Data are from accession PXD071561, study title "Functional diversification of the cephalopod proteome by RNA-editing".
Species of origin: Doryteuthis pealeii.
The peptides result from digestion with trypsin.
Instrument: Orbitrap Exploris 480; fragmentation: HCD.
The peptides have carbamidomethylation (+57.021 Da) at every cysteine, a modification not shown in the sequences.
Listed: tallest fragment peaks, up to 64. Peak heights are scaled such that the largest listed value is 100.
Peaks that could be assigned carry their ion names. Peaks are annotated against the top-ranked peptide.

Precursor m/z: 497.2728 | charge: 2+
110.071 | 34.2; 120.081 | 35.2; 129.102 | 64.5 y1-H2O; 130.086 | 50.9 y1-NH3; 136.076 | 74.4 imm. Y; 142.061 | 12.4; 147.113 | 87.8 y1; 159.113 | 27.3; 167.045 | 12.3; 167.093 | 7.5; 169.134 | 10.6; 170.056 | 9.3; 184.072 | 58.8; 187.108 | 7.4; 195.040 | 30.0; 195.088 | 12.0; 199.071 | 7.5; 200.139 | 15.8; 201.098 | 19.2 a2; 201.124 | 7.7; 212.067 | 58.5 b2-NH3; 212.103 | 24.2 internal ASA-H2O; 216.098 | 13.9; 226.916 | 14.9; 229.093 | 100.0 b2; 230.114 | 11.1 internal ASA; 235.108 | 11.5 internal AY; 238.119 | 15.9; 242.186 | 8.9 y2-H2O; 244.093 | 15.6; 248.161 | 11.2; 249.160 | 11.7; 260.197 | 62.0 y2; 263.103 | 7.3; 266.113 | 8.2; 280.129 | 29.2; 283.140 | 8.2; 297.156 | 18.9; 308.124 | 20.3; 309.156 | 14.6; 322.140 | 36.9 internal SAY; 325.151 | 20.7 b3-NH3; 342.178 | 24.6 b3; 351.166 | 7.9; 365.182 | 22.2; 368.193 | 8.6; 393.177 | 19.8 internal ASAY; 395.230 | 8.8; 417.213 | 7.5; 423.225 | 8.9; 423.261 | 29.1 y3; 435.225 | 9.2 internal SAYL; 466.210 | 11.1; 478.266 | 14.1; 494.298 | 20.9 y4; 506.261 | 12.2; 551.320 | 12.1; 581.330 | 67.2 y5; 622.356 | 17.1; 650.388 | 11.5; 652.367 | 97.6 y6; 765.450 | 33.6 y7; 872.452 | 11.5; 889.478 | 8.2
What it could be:
  NNLASAYLK, probability 99%
Elemental formula: C44H72N12O14
Monoisotopic mass: 992.5291 Da
Matched intensity: 59%
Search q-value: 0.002
Residues whose order the peaks leave open: none